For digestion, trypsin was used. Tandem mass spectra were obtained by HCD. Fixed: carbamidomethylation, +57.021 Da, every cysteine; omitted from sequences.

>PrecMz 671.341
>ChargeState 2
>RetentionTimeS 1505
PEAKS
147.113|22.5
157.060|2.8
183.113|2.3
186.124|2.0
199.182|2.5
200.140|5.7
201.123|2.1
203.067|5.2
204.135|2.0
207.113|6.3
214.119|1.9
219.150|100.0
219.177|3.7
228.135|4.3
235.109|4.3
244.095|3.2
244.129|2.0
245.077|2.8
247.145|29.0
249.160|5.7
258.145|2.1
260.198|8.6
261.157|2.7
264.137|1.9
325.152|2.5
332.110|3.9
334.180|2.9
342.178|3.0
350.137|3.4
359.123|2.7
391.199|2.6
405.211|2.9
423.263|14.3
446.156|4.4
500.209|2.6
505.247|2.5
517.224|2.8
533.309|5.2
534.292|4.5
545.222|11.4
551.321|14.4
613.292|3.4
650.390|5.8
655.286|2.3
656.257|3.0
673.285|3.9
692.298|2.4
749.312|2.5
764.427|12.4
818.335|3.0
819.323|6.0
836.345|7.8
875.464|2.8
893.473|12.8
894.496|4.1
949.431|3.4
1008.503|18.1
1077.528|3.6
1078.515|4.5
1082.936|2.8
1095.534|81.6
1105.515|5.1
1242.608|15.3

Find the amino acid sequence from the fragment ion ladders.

Neutral mass 1340.667 Da (precursor m/z 671.341, 2+).

y fragments, read from the C-terminus, starting with one water and one proton (19.018):
y1 147.113: +128.095 = K
y2 260.198: +113.085 = L/I
y3 423.263: +163.065 = Y
y4 551.321: +128.058 = Q
y5 650.390: +99.069 = V
y6 764.427: +114.037 = N
y7 893.473: +129.046 = E
y8 1008.503: +115.030 = D
y9 1095.534: +87.031 = S
y10 1242.608: +147.074 = F
Interval from the last y ion to the full peptide (MH+): 99.07 = V

b ladder, starting at 1.007 for a proton, read from the N-terminus:
b2 247.145: +246.138 = a mass that would fit F + V
b3 334.180: +87.035 = S
b ion 692.298: +358.118 = a gap, not read here

Matched to VFSDENVQYIK, 1340.661 Da calc. The mass differences alone cannot distinguish L from I.

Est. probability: 99%
Peak assignments:
mz,ion
219.150,a2
1095.534,y9
247.145,b2
147.113,y1
1008.503,y8
1242.608,y10
551.321,y4
423.263,y3
893.473,y7
764.427,y6
260.198,y2
207.113,FS-CO internal
650.390,y5
200.140,VQ-CO internal
533.309,y4-H2O
203.067,SD internal
1078.515,y9-NH3
534.292,y4-NH3
446.156,SDEN internal
228.135,VQ internal
235.109,FS internal
332.110,SDE internal
1077.528,y9-H2O
350.137,FSD internal
613.292,y10-NH3²⁺
244.095,EN internal
342.178,NVQ internal
334.180,b3
245.077,DE internal
875.464,y7-H2O
359.123,DEN internal
391.199,VQY internal
692.298,b6
186.124,NV-CO internal
214.119,NV internal